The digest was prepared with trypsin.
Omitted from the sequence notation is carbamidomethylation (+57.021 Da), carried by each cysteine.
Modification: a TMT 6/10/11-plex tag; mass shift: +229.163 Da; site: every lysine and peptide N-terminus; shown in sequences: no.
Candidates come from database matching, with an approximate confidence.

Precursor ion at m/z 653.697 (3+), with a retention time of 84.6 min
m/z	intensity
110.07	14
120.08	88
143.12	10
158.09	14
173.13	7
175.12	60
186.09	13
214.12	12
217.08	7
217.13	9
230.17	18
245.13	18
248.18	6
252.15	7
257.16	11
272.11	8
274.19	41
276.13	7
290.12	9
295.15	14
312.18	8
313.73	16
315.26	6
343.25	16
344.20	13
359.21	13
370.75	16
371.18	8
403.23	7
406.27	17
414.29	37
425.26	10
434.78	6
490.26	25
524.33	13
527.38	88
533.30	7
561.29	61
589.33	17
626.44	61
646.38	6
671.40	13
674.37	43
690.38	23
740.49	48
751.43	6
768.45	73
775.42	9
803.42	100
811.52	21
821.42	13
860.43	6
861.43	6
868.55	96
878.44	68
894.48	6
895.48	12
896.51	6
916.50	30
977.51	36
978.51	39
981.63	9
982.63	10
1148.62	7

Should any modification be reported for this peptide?
No, none to report.

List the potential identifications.
1) EMAIELFQPFVIHR, probability 99%

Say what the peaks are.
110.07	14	imm(H)
120.08	88	imm(F)
143.12	10	?
158.09	14	y1-NH3
173.13	7	?
175.12	60	y1
186.09	13	?
214.12	12	?
217.08	7	?
217.13	9	?
230.17	18	cleaved tag
245.13	18	?
248.18	6	?
252.15	7	?
257.16	11	?
272.11	8	?
274.19	41	?
276.13	7	?
290.12	9	?
295.15	14	y2-NH3
312.18	8	y2
313.73	16	?
315.26	6	?
343.25	16	?
344.20	13	internal PFV
359.21	13	b1
370.75	16	?
371.18	8	?
403.23	7	?
406.27	17	?
414.29	37	?
425.26	10	y3
434.78	6	?
490.26	25	b2
524.33	13	y4
527.38	88	?
533.30	7	a3
561.29	61	b3
589.33	17	?
626.44	61	?
646.38	6	a4
671.40	13	y5
674.37	43	b4
690.38	23	?
740.49	48	?
751.43	6	y6-NH3
768.45	73	y6
775.42	9	a5
803.42	100	b5
811.52	21	?
821.42	13	?
860.43	6	?
861.43	6	?
868.55	96	?
878.44	68	?
894.48	6	?
895.48	12	?
896.51	6	y7
916.50	30	b6
977.51	36	?
978.51	39	?
981.63	9	?
982.63	10	?
1148.62	7	?
Looks chimeric with: IALVNAGIVGMTVSEVR (3+, m/z 653.38): y2 274.19, y3 403.23, b2 414.29, b3 527.38, y5 589.33, b4 626.44, y6 690.38, b5 740.49, b6 811.52, y7 821.42, b7 868.55, y8 878.44, y9 977.51, b8 981.63